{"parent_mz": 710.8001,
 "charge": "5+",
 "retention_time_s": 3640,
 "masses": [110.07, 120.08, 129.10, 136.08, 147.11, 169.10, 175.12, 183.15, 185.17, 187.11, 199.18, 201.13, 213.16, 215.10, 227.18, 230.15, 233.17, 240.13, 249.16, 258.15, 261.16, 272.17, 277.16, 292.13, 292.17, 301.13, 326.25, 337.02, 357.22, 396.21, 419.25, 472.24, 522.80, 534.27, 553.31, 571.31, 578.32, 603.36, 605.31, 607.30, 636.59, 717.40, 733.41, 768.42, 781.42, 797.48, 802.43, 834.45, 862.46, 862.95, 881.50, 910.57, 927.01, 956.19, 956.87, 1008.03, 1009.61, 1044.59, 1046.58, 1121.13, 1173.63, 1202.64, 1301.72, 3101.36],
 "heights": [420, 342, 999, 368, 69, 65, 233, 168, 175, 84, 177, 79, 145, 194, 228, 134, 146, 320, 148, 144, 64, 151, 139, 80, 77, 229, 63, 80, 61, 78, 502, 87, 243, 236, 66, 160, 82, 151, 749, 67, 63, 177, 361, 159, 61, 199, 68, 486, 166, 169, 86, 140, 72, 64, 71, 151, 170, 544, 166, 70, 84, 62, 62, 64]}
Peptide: VDEKVIILVHYLLYKYQMKEPITKADMLR
Posterior probability: 0.99
Monoisotopic mass: 3548.9503 Da | Error: +3.9 ppm | Share of listed intensity explained: 66% | Bonds covered: 19 of 28 | Protein's organism: Homo sapiens | Stretches of unproven order: V1-D2, E3-K4, V9-H10, Y14-K15, Y16-M18, P21-I22, M27-L28
Peak assignments: 175.12 y1 | 419.25 y3 | 534.27 y4 | 605.31 y5 | 733.41 y6 | 834.45 y7 | 1044.59 y9 | 522.80 y9++ | 1173.63 y10 | 1301.72 y11 | 862.46 y14++ | 1008.03 y16++ | 1121.13 y18++ | 1202.64 y19++ | 956.19 y23+++ | 215.10 b2 | 472.24 b4 | 571.31 b5 | 797.48 b7 | 910.57 b8 | 578.32 y10-H2O++ | 553.31 b5-H2O | 277.16 b5-H2O++ | 187.11 a2 | 185.17 internal VI-CO | 199.18 internal II-CO | 213.16 internal VI | 227.18 internal II | 230.15 internal TK | 240.13 internal EK-H2O | 258.15 internal EK | 292.13 internal YQ | 292.17 internal YK | 301.13 internal HY | 326.25 internal VII | 357.22 internal EKV | 110.07 H immonium | 136.08 Y immonium

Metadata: In terms of species, the sample is from Homo sapiens. Fragmentation was carried out by HCD.